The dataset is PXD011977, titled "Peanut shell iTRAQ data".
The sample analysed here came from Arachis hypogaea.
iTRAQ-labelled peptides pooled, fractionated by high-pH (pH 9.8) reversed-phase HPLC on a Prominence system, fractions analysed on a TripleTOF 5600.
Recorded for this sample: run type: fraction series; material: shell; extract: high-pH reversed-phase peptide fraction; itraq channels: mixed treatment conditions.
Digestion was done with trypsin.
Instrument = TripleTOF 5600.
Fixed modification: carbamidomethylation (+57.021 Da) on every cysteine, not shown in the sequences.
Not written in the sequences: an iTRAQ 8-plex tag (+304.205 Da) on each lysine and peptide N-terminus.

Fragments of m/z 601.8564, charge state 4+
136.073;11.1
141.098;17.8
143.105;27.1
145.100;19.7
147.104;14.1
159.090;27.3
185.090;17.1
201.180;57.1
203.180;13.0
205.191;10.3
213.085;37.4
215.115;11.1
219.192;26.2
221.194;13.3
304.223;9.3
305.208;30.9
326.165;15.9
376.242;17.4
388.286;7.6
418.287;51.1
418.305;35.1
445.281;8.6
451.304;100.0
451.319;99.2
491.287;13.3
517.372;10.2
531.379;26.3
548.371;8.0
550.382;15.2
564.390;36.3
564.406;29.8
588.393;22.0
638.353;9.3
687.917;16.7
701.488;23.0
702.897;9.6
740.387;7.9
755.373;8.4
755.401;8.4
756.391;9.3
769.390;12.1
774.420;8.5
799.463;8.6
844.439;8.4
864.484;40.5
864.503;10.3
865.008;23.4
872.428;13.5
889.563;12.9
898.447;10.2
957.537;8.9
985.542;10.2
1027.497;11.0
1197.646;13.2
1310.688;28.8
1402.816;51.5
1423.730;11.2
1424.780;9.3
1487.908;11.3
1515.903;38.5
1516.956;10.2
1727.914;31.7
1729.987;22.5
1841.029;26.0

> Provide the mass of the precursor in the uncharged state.
(m/z − 1.00728) × 4 = 2403.396 Da.

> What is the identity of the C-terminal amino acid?
Lysine, symbol K.

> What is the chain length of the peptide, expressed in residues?
Number of residues: 16.

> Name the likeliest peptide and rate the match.
  LIGLVTSREEIPDLLK (confidence 99%)

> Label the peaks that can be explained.
y1 = 451.319, y2 = 564.406, y5 = 889.563, y5^2 = 445.281, b1 = 418.305, b2 = 531.379, b3 = 588.393, b4 = 701.488, b10 = 1402.816, b11 = 1515.903, b13^2 = 864.503, b14 = 1841.029, y15-NH3^2 = 985.542, a11 = 1487.908, int(IPD) = 326.165, whole tag = 305.208

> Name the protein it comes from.
Delta-1-pyrroline-5-carboxylate synthase (Ahy_B04g072623, A0A444ZNE3), residues 502 to 517 (shared; other genes: 3).

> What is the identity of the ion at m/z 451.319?
m/z 451.319 is y1: the last residue (K), charge 1+.

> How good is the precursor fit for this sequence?
The deviation from the calculated m/z of 601.8713 is -24.8 ppm.